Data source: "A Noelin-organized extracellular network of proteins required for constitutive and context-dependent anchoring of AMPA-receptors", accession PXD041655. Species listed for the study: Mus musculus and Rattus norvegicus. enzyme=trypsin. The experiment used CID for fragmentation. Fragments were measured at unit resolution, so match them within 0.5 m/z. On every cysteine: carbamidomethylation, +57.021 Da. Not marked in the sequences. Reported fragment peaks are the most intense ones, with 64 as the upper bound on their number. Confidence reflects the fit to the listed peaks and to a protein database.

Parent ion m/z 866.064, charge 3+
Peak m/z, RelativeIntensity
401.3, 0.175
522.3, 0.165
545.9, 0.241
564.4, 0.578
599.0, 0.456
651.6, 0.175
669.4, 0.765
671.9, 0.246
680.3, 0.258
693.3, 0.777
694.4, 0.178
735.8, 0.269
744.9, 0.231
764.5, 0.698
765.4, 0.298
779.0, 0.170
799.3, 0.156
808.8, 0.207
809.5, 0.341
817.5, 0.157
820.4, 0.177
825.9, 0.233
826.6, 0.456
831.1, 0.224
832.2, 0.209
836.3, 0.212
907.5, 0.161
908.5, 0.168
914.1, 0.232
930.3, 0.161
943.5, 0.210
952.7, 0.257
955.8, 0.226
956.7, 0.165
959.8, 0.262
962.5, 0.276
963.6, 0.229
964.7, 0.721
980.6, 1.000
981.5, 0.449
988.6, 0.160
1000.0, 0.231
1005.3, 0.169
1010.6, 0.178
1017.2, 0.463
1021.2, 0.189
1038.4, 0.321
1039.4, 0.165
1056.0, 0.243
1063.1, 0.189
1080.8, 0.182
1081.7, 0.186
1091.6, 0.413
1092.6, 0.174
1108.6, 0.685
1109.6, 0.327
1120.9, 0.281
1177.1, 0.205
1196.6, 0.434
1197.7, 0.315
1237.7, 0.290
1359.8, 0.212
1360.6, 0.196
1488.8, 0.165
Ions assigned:
401.3 → y3 +LLR
564.4 → y4 +Y
693.3 → y5 +E
764.5 → y6 +A
980.6 → y8 +DT
1108.6 → y9 +Q
1237.7 → y10 +E
964.7 → y16^2+
1038.4 → y17^2+ +F
522.3 → b4
669.4 → b5 +F
1010.6 → b8 +PED
1081.7 → b9 +A
1196.6 → b10 +D
599.0 → b10^2+
1359.8 → b11 +Y
680.3 → b11^2+
1488.8 → b12 +E
744.9 → b12^2+
952.7 → b16^2+
1017.2 → b17^2+ +E
1091.6 → y9-NH3
943.5 → b16-H2O^2+
694.4 → y5 isotope
765.4 → y6 isotope
981.5 → y8 isotope
1092.6 → y9-NH3 isotope
1109.6 → y9 isotope
1197.7 → b10 isotope
1360.6 → b11 isotope
Proposed peptide: K(fo)IDHFPEDADYEQDTAEYLLR [80%]; (fo)-KIDHFPEDADYEQDTAEYLLR [10%]
The doubt is over which residue is modified.
Species: Mus musculus